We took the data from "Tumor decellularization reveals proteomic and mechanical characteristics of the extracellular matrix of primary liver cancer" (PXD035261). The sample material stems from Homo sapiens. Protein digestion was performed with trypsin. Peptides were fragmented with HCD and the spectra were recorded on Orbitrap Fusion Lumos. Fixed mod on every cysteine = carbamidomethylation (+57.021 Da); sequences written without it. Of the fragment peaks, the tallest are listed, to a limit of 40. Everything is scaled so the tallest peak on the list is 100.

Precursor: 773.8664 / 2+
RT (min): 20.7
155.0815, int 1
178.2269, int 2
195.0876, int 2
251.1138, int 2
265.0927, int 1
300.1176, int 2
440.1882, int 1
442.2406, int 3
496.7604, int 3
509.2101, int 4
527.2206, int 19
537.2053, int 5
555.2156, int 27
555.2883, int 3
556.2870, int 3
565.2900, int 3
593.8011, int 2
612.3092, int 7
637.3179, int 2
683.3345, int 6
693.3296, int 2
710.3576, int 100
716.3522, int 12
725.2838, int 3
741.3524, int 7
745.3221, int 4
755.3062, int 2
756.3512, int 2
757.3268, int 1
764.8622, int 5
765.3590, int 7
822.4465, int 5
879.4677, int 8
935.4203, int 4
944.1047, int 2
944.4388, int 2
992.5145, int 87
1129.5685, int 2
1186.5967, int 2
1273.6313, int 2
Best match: DGTSGHP[Oxidation]GPIGP[Oxidation]P[Oxidation]GPR - fair
Measured neutral mass: 1545.718 Da
Fragment ions:
- 155.0815: GP internal
- 195.0876: GH internal
- 251.1138: HP[Oxidation] internal
- 442.2406: y4
- 496.7604: y10(2+)
- 527.2206: a6
- 537.2053: b6-H2O
- 555.2156: b6
- 555.2883: y5
- 565.2900: y11(2+)
- 593.8011: y12(2+)
- 612.3092: y6
- 637.3179: y13(2+)
- 716.3522: y15(2+)
- 725.2838: b8
- 764.8622: prec-H2O(2+)
- 765.3590: prec-NH3(2+)
- 822.4465: y8
- 879.4677: y9
- 935.4203: b10
- 992.5145: y10
- 1129.5685: y11
- 1186.5967: y12
- 1273.6313: y13